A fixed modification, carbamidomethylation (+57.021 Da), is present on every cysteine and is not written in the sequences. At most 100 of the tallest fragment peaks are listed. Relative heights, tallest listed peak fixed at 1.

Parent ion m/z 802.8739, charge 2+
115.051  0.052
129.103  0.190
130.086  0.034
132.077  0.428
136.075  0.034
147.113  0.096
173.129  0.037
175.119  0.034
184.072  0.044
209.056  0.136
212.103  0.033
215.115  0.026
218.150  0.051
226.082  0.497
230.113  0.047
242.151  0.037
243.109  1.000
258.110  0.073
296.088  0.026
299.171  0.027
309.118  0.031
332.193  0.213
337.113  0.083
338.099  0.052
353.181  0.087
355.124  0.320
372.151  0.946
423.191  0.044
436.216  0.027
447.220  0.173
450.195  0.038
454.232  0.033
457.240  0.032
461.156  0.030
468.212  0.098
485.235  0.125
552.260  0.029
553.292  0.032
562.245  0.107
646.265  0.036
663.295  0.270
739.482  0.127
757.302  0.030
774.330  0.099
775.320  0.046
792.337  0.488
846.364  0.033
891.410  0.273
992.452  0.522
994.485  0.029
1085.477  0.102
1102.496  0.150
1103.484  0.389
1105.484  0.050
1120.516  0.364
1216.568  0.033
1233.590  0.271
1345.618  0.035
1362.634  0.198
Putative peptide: NQEIQTVETDDNAK
Certainty: 99%
Formula: C64H105N19O29
Calculated mass: 1603.7326 Da
Intensity explained: 81%
Cleavages seen: 12 of 13
Protein match: Inverted formin-2 (DPMN_113086, A0A9D4QQH9)
Taxon: Dreissena polymorpha
What each peak is:
mz,ion
129.103,y1-H2O
130.086,y1-NH3
147.113,y1
212.103,QT-H2O internal
215.115,a2
218.150,y2
226.082,b2-NH3
230.113,QT internal
242.151,IQ internal
243.109,b2
258.110,QE internal
332.193,y3
355.124,b3-NH3
372.151,b3
447.220,y4
457.240,a4
468.212,b4-NH3
485.235,b4
562.245,y5
646.265,y6-NH3
663.295,y6
774.330,y7-H2O
775.320,y7-NH3
792.337,y7
891.410,y8
992.452,y9
1102.496,y10-H2O
1103.484,y10-NH3
1120.516,y10
1216.568,y11-NH3
1233.590,y11
1345.618,y12-NH3
1362.634,y12

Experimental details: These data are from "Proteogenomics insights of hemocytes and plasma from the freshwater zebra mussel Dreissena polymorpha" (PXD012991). The analysed material came from Dreissena polymorpha. Proteins were proteolysed with trypsin. MS instrument: Q Exactive.